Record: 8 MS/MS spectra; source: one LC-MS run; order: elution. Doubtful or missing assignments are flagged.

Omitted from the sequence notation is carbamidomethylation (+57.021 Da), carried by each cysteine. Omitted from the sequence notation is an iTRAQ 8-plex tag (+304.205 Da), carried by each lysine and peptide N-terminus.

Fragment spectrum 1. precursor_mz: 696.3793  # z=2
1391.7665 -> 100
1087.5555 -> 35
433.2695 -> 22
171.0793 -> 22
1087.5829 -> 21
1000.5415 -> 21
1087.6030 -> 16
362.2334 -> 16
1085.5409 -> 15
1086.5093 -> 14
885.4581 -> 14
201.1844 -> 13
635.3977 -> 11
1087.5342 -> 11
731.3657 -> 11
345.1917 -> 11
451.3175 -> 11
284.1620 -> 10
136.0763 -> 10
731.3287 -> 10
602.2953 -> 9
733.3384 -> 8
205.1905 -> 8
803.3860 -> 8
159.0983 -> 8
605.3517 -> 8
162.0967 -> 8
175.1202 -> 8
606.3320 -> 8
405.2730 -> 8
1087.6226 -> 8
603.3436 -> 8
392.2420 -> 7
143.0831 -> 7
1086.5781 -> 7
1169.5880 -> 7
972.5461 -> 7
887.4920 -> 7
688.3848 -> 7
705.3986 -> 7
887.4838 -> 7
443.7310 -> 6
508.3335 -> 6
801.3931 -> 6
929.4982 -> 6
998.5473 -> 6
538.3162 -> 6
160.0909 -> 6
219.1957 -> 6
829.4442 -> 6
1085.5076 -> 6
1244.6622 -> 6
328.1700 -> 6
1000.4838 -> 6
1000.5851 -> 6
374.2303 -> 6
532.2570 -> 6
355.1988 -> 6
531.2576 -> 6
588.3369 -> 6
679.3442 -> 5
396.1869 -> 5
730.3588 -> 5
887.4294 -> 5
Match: SAGNAVWLNR
Certainty: low, 40%
Assigned peaks: 175.1202: y1 | 392.2420: b1 | 588.3369: y4 | 705.3986: b5 | 929.4982: y8 | 972.5461: b7-18 | 1000.5415: y9 | 1086.5781: b8-17

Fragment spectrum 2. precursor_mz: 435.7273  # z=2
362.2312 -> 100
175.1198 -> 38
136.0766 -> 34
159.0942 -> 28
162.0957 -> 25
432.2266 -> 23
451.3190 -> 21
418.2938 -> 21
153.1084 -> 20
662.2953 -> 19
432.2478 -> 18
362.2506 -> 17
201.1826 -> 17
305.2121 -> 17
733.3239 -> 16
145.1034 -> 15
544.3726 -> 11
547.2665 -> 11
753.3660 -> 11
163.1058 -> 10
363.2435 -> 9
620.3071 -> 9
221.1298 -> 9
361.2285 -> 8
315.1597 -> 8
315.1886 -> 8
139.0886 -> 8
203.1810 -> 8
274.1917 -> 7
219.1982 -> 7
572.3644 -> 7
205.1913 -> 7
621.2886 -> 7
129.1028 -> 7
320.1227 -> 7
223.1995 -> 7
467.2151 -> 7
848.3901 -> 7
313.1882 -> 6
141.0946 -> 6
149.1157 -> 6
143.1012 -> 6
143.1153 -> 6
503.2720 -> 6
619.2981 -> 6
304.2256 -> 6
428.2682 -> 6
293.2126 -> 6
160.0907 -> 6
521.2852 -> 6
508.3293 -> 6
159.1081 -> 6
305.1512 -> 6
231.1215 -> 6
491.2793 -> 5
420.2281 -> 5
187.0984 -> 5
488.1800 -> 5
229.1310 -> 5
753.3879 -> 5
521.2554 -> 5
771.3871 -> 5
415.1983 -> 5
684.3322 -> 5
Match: not identified

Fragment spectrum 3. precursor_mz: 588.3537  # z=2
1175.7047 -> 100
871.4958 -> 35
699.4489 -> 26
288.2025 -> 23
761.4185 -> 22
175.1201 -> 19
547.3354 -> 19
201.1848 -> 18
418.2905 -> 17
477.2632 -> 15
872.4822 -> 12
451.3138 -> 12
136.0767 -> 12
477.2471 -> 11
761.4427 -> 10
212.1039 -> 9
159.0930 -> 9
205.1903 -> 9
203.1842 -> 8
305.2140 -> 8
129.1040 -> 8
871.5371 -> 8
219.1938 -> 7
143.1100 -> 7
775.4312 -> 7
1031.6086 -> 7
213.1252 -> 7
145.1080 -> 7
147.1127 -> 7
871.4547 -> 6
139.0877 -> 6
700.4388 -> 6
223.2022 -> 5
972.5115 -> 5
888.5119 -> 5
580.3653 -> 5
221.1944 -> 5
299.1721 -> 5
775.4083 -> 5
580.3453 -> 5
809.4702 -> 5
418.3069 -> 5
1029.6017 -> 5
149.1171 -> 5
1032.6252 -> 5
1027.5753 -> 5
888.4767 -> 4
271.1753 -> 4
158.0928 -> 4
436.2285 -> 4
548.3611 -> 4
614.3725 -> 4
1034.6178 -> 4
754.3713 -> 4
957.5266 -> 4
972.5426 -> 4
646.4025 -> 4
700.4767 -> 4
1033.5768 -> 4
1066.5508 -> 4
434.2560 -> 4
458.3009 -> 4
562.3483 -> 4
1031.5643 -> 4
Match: GDLQGLLR
Certainty: medium, 70%
Assigned peaks: 158.0928: y1-17 | 175.1201: y1 | 271.1753: y2-17 | 288.2025: y2 | 299.1721: int(LQG) | 305.2140: cleaved tag | 458.3009: y4 | 477.2632: b2 | 562.3483: a3 | 699.4489: y6 | 775.4312: b5 | 871.4958: b6-17 | 888.5119: b6 | 1175.7047: precursor

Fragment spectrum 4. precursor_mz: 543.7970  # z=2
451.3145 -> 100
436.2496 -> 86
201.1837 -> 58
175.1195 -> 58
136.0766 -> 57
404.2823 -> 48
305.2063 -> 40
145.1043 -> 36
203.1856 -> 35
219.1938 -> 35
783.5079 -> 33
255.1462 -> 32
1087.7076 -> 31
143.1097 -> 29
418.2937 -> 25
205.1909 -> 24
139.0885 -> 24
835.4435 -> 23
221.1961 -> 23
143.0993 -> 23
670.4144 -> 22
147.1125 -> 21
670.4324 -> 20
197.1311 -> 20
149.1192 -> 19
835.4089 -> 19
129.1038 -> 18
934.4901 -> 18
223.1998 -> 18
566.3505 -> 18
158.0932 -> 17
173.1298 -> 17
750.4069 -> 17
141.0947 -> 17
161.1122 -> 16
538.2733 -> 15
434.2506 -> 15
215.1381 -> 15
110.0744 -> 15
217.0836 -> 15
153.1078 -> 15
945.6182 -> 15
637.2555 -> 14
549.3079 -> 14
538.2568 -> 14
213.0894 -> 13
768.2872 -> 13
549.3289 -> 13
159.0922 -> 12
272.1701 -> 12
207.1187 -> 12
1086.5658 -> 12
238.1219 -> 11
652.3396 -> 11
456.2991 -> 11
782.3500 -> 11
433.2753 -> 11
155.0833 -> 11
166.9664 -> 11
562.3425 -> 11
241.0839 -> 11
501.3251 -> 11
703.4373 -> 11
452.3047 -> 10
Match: no reliable match

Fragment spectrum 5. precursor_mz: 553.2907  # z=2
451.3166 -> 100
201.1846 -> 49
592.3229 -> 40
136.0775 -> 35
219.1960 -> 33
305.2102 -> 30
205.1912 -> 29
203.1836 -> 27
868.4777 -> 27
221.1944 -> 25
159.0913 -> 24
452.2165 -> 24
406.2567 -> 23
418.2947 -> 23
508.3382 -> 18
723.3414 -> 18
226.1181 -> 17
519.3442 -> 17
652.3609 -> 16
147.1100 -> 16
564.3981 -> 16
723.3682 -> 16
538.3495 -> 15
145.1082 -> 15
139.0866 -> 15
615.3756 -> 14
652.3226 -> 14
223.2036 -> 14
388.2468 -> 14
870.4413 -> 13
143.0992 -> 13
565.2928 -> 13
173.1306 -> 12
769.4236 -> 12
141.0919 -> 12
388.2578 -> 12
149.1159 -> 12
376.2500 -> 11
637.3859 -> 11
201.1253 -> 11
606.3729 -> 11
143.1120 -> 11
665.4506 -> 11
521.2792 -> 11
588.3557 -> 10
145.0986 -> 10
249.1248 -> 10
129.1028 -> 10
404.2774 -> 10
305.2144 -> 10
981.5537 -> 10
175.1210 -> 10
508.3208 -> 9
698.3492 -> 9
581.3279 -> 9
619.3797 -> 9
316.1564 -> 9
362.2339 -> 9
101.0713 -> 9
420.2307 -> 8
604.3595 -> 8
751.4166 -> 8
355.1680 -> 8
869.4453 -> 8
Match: none found

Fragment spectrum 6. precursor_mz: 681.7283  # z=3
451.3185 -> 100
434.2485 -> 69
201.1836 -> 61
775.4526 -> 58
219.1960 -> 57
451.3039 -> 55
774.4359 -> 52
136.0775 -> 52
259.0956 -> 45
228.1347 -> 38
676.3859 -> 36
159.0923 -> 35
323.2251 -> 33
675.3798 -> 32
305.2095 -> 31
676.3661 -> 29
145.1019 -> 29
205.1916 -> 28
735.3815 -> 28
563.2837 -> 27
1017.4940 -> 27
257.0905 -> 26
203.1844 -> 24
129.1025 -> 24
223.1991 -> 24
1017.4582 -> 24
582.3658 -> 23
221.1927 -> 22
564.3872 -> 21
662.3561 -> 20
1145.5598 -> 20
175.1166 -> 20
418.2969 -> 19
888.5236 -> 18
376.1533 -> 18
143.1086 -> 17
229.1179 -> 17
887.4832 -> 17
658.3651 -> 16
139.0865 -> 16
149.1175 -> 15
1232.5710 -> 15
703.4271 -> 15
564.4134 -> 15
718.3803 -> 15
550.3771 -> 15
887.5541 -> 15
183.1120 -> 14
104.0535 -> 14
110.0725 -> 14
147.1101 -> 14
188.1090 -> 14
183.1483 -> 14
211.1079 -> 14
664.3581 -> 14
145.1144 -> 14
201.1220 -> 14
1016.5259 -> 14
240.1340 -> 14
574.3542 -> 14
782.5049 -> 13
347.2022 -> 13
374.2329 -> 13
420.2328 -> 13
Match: no reliable match

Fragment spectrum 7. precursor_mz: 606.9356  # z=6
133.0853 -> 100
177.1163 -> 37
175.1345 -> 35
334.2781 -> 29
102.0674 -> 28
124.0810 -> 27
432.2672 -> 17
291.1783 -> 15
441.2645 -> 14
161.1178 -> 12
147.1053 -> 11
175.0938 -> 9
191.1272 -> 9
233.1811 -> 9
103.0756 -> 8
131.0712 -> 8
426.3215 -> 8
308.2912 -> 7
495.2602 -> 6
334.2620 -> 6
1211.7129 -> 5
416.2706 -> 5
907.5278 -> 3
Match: unidentified

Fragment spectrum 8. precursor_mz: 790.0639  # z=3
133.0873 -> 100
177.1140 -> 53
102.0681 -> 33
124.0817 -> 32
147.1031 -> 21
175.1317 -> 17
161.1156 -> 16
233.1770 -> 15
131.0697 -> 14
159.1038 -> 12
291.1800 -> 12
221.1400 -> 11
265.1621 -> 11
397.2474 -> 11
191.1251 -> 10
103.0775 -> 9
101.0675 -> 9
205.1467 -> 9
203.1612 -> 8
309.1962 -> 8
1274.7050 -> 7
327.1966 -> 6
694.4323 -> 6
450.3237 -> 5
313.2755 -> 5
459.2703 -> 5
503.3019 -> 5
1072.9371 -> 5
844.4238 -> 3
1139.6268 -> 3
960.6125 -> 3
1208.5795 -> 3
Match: unassigned

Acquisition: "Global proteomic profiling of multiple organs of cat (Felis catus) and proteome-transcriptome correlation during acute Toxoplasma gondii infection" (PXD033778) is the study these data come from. Sample from Felis catus. Sample details: time: 7 days post-infection. Enzyme: trypsin. Recorded on TripleTOF 5600.